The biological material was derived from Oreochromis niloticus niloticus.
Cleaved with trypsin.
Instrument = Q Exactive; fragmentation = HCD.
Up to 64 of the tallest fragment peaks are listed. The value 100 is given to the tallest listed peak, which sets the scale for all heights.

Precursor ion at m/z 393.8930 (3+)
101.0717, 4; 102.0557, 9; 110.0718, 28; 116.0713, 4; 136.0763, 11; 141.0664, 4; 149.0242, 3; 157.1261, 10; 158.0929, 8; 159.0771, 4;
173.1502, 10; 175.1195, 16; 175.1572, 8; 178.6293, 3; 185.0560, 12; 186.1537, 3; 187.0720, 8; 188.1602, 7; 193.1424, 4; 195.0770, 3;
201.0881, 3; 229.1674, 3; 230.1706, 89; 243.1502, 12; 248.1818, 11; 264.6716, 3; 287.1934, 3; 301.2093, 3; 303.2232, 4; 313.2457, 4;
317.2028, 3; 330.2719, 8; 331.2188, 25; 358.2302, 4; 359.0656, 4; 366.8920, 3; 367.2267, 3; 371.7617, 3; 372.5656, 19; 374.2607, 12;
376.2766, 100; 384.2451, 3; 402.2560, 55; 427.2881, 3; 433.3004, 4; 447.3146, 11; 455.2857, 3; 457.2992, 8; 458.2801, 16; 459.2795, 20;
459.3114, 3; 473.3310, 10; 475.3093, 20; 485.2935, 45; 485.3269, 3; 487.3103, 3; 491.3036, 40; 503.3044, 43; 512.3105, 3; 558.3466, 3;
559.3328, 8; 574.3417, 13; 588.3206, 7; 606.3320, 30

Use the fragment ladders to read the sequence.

The precursor sits at m/z 393.8930 with charge 3+, so the neutral mass is 1178.657 Da.

y-ion series, C-terminus onward, starting at 19.018 (water plus a proton):
y1 376.2766: +357.2588 = K(+229.16)
y2 491.3036: +115.0270 = D
y3 606.3320: +115.0284 = D
MH+ minus the last y ion: 573.33 = a stretch of undetermined residues

b ladder from the N-terminus, baseline proton = 1.007:
b1 331.2188: +330.2115 = T with the terminal +229.16
b2 402.2560: +71.0372 = A
b3 503.3044: +101.0484 = T
b4 574.3417: +71.0373 = A
Last b ion to whole peptide (MH+, less water): 587.31 = a stretch of undetermined residues

Result: [TMT6plex]-TATADDK[TMT6plex], 1178.655 Da (calculated).

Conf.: almost certain, 98%
Peaks accounted for: 159.0771: int. AD-CO, 187.0720: int. AD, 230.1706: tag ion, 303.2232: a1, 331.2188: b1, 374.2607: a2, 376.2766: y1, 384.2451: b2-H2O, 402.2560: b2, 475.3093: a3, 485.2935: b3-H2O, 491.3036: y2, 503.3044: b3, 574.3417: b4, 588.3206: y3-H2O, 606.3320: y3